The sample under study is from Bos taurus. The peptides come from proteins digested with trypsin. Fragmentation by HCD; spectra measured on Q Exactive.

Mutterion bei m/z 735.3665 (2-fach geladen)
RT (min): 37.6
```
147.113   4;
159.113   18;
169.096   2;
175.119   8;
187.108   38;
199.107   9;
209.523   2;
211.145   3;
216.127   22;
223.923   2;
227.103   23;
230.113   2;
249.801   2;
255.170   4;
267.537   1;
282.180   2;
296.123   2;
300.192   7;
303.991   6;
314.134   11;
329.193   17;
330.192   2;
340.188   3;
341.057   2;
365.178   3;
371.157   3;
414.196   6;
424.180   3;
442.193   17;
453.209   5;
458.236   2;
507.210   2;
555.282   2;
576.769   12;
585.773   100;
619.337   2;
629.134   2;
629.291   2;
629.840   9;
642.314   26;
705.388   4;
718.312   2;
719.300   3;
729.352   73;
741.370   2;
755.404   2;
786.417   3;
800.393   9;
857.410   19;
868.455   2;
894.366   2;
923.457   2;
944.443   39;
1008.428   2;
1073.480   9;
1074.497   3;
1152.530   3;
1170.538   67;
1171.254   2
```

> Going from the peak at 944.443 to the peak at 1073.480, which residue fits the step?
The step is 129.037; glutamate (E) has residue mass 129.043 and matches it.

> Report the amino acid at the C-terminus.
Arginine, R.

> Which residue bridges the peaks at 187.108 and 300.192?
The residue mass of leucine or isoleucine (L/I) is 113.084, which matches the gap of 113.084.

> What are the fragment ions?
m/z 175.119: y1+
m/z 329.193: y3+
m/z 458.236: y4+
m/z 729.352: y7+
m/z 365.178: y7++
m/z 800.393: y8+
m/z 857.410: y9+
m/z 944.443: y10+
m/z 1073.480: y11+
m/z 1170.538: y12+
m/z 585.773: y12++
m/z 642.314: y13++
m/z 187.108: b2+
m/z 300.192: b3+
m/z 741.370: b8+
m/z 1152.530: y12-H2O+
m/z 576.769: y12-H2O++
m/z 169.096: b2-H2O+
m/z 282.180: b3-H2O+
m/z 159.113: a2+
m/z 199.107: int PE-CO
m/z 211.145: int LP
m/z 227.103: int PE
m/z 296.123: int PES-H2O
m/z 314.134: int PES
m/z 340.188: int LPE
m/z 371.157: int PESG
m/z 442.193: int PESGA

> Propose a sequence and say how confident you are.
SVLPESGAPSSEPGR [0.99]

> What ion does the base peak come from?
The ion y12++ gives the peak at m/z 585.773; it corresponds to the last 12 residues (PESGAPSSEPGR), charge 2+.

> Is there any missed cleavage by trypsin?
Missed sites: 0.